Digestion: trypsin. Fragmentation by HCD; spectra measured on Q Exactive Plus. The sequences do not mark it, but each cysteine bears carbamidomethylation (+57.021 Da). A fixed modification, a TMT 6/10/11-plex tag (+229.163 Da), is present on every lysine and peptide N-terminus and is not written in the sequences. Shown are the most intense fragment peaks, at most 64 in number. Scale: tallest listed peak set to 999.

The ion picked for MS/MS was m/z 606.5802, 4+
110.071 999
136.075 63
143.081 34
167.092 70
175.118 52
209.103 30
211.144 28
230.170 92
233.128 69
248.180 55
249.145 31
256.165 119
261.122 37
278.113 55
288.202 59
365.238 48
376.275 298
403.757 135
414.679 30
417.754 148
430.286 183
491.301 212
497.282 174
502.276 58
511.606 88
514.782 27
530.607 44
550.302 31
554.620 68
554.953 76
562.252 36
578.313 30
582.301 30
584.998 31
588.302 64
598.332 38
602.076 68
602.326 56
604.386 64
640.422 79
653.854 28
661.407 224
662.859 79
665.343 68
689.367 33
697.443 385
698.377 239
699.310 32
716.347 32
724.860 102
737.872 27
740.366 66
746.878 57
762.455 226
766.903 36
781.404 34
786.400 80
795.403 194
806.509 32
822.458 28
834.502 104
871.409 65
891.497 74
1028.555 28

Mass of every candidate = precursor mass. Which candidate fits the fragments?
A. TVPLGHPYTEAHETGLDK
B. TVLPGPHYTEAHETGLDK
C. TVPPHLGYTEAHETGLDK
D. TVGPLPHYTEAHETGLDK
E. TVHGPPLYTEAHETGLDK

Answer: A
Totals of matched b and y ions: 25 for A, 21 for B, 20 for C, 20 for D and 19 for E.

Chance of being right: 99%
Annotated peaks: 110.07 immonium H, 697.44 b5, 376.28 y1, 698.38 b11++, 762.46 y5, 661.41 y4, 491.30 y2, 795.40 y12++, 430.29 b2, 417.75 b6++, 834.50 b6, 230.17 cleaved tag, 511.61 b12+++, 786.40 y12-H2O++, 662.86 b10++, 640.42 b4, 554.95 b13+++ isotope, 891.50 y6, 233.13 int PY-CO, 665.34 y10++, 602.08 p-H2O++++, 554.62 b13+++, 604.39 y3, 588.30 b14+++, 136.08 immonium Y, 502.28 int PLGHP, 746.88 y11++, 602.33 p-NH3++++, 530.61 y12+++, 598.33 b9++, 261.12 int PY, 766.90 b12++, 562.25 int PYTEA, 689.37 b11-H2O++, 806.51 a6, 699.31 int PYTEAH, 550.30 y8++, 209.10 int AH, 653.85 b10-H2O++, 1028.56 y7, 211.14 int PL, 514.78 y7++, 737.87 y11-H2O++